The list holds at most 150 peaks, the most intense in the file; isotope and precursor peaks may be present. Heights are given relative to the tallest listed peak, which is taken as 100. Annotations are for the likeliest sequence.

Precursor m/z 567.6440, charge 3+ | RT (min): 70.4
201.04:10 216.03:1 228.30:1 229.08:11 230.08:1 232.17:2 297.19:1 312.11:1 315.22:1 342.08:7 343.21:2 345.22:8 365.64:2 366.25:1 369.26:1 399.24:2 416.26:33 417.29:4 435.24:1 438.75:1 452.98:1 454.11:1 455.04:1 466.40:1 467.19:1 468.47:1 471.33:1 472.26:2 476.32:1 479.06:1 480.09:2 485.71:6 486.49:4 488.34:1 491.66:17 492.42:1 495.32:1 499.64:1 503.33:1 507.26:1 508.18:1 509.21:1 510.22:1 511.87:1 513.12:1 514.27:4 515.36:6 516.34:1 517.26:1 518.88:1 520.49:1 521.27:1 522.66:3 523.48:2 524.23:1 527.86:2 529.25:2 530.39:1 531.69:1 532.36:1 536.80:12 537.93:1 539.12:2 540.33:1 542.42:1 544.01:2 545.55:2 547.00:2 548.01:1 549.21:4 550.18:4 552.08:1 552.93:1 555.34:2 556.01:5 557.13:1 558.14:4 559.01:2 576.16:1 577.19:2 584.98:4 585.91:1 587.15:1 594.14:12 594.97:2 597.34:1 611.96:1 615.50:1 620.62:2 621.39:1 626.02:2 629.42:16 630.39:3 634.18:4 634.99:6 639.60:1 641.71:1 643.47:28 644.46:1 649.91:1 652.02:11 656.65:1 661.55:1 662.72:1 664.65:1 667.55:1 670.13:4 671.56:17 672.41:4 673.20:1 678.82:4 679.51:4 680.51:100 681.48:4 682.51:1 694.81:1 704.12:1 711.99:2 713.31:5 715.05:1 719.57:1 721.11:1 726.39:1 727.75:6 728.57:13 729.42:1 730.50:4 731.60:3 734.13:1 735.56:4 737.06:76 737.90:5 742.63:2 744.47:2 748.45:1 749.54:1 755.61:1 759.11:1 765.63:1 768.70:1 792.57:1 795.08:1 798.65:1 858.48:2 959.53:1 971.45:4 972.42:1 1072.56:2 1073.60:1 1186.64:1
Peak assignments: 232.17 y2 | 345.22 y3 | 416.26 y4 | 515.36 y5 | 629.42 y6 | 730.50 y7 | 652.02 y12^2+ | 680.51 y13^2+ | 737.06 y14^2+ | 491.66 y14^3+ | 229.08 b2 | 342.08 b3 | 514.27 b5 | 858.48 b8 | 971.45 b9 | 536.80 b10^2+ | 643.47 b12^2+ | 678.82 b13^2+ | 735.56 b14^2+ | 671.56 y13-H2O^2+ | 201.04 a2 | 594.14 b11^2+ or y11^2+ | 417.29 y4 isotope | 516.34 y5 isotope | 630.39 y6 isotope | 972.42 b9 isotope
Peptide: DLLGDTDKLTNVALGR
Match probability: 99%
PTMs: none | Theoretical neutral mass: 1699.9105 Da | Explained intensity: 65% | Bond coverage: 11 of 15 | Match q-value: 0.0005

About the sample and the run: Cleaved with trypsin. The measurements used LTQ Orbitrap Velos as the mass spectrometer and CID for fragmentation. Expect fragment mass errors of up to 0.5 m/z.